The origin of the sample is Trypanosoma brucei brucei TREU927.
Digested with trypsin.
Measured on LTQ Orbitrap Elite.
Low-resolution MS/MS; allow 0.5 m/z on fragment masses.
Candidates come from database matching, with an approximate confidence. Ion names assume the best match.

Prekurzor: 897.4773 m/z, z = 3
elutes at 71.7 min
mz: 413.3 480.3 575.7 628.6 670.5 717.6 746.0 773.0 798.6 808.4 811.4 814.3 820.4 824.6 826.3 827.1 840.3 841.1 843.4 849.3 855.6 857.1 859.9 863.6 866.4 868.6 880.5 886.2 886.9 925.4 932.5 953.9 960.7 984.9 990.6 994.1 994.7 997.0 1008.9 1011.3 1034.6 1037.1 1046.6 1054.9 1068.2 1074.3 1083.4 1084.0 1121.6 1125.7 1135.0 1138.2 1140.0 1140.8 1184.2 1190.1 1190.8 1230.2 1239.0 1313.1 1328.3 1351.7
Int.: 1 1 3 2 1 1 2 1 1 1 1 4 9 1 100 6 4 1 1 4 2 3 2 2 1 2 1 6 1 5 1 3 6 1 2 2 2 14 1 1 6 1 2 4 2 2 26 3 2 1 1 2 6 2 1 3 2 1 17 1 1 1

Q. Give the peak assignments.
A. {"y18++": 960.7, "y20++": 1054.9, "y21++": 1083.4, "y23++": 1190.1, "y24++": 1239.0, "y24+++": 826.3, "b17++": 849.3, "b19++": 953.9, "b22++": 1121.6, "y24-H2O+++": 820.4}

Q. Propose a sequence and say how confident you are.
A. LTPTIGSTAGLGMNILRPIGFMNGMK - 99%

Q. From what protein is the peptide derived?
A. Uncharacterized protein (Tb11.01.2620, Q383J4), residues 207 to 232.

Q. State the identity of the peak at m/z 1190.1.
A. Ion: y23++. m/z: 1190.1. Corresponds to the last 23 residues (TIGSTAGLGMNILRPIGFMNGMK), charge 2+.

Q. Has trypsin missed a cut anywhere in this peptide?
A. It has none.